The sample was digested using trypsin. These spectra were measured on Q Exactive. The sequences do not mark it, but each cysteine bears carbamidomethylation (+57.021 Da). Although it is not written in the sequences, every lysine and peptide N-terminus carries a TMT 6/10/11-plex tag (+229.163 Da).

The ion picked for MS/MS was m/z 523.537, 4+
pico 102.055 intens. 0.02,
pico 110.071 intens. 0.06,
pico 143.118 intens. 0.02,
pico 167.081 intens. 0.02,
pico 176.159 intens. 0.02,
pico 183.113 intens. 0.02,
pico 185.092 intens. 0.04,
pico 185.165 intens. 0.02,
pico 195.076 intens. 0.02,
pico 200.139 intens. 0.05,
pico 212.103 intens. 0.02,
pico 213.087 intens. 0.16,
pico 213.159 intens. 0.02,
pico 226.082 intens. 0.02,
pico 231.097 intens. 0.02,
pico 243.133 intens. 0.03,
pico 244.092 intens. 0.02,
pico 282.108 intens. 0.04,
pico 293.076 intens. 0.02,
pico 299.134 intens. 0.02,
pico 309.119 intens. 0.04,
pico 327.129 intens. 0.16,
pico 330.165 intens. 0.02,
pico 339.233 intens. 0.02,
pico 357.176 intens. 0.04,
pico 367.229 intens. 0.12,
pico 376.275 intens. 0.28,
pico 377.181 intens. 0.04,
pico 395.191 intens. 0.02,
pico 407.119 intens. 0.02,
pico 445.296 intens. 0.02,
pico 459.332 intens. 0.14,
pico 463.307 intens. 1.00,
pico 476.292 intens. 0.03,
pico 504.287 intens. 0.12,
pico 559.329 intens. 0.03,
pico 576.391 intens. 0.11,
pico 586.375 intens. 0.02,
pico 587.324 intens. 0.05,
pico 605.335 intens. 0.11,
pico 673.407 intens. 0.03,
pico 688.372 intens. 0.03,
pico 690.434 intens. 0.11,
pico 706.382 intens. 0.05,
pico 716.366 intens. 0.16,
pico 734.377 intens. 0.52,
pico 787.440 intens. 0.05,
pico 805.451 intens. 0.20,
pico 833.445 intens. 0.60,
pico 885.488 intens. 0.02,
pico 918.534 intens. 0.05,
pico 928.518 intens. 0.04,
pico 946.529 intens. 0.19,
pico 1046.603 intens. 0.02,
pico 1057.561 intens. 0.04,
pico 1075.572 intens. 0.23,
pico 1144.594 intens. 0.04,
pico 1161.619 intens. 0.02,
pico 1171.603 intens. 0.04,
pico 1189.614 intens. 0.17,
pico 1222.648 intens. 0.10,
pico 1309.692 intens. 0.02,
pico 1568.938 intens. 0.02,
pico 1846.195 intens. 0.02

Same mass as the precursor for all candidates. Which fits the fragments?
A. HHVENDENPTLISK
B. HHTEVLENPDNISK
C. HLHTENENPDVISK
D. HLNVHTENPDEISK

B

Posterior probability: 0.99
Peaks accounted for: imm(E) 102.055, imm(H) 110.071, int. PD-CO 185.092, int. VL-CO 185.165, int. NP 212.103, int. PD 213.087, int. VL 213.159, int. EN-H2O 226.082, int. TE 231.097, int. LE 243.133, int. EN 244.092, int. NPD 327.129, int. TEV 330.165, a1 339.233, int. LEN 357.176, b1 367.229, y1 376.275, y2-H2O 445.296, y2 463.307, a2 476.292, b2 504.287, y3 576.391, b3-H2O 587.324, b3 605.335, y4-NH3 673.407, y4 690.434, a4 706.382, b4-H2O 716.366, b4 734.377, a5 805.451, b5 833.445, y6-NH3 885.488, a6 918.534, b6-H2O 928.518, b6 946.529, b7-H2O 1057.561, b7 1075.572, a8 1161.619, b8-H2O 1171.603, b8 1189.614